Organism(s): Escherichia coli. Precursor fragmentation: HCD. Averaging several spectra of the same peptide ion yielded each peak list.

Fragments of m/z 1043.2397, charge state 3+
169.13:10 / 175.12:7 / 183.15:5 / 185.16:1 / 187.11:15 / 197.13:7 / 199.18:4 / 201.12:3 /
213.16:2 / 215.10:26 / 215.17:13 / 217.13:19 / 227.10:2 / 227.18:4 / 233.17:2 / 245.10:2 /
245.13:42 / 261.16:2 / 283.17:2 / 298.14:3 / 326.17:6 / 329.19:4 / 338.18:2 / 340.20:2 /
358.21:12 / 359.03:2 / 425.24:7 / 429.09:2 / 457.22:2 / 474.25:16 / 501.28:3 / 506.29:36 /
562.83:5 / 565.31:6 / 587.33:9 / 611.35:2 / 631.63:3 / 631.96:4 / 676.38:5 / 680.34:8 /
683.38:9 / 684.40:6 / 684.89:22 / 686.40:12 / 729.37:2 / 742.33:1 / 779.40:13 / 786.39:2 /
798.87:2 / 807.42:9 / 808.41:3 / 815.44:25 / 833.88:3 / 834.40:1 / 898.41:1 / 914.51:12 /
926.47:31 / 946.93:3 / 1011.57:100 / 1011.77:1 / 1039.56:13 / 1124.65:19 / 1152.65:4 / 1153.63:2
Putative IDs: {"FIC(cam)IADASKQVDILGKFPLPVEVIPMAR": "very likely"}
Mods: carbamidomethylation on C3
Elemental formula: C144H235N35O38S2
Calculated monoisotopic mass: 3126.6974 Da
Intensity explained: 74%
Cleavages seen: 11 of 27
Protein match: Ribose-5-phosphate isomerase A (rpiA, P0A7Z0)
Residues: 113-140
Species: Escherichia coli
Residues whose order the peaks leave open: F1-I2, C3-K16, P25-A27
Peaks accounted for: internal PV-CO = 169.13, y1 = 175.12, internal VI-CO = 185.16, internal VD-CO = 187.11, internal PV = 197.13, internal IL-CO = 199.18, internal VI = 213.16, internal VD = 215.10, internal FP-CO = 217.13, internal IL = 227.18, a2 = 233.17, internal FP = 245.13, b2 = 261.16, internal PVE = 326.17, internal FPL = 358.21, internal PVEV = 425.24, y4-NH3 = 457.22, y4 = 474.25, y9^2 = 506.29, y10^2 = 562.83, y5 = 587.33, y11^2 = 611.35, y12^2 = 684.89, y6 = 686.40, b14-NH3^2 = 779.40, b15-H2O^2 = 807.42, y7 = 815.44, y8 = 914.51, y9 = 1011.57, y10 = 1124.65